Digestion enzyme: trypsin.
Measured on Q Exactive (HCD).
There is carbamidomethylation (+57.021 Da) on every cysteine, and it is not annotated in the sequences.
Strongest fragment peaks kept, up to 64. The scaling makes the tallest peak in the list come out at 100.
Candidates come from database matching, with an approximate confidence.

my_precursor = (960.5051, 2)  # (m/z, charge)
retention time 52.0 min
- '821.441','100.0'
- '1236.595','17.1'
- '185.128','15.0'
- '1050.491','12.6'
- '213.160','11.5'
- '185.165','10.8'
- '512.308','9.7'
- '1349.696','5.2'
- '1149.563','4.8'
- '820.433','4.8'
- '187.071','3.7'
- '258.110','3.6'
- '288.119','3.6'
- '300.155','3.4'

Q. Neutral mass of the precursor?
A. 1918.996 Da, i.e. (m/z − 1.00728) × 2.

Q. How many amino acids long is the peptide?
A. Length: 18 residues.

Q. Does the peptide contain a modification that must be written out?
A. Yep: a heavy SILAC label on R18.

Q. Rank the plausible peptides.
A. VLAGETLSVNDPPDVLDR[Label:13C(6)15N(4)], probability 99%

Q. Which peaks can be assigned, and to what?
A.
mz,ion
821.441,y7
185.128,y1
213.160,b2
185.165,a2
512.308,y4
1349.696,y12
187.071,internal-GE
258.110,internal-AGE
288.119,internal-GET
300.155,y2

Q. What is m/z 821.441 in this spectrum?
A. What appears at m/z 821.441 is y7, namely the last 7 residues (PPDVLDR), charge 1+.

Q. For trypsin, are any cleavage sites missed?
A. No missed sites.

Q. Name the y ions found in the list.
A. y1, y2, y4, y7 and y12.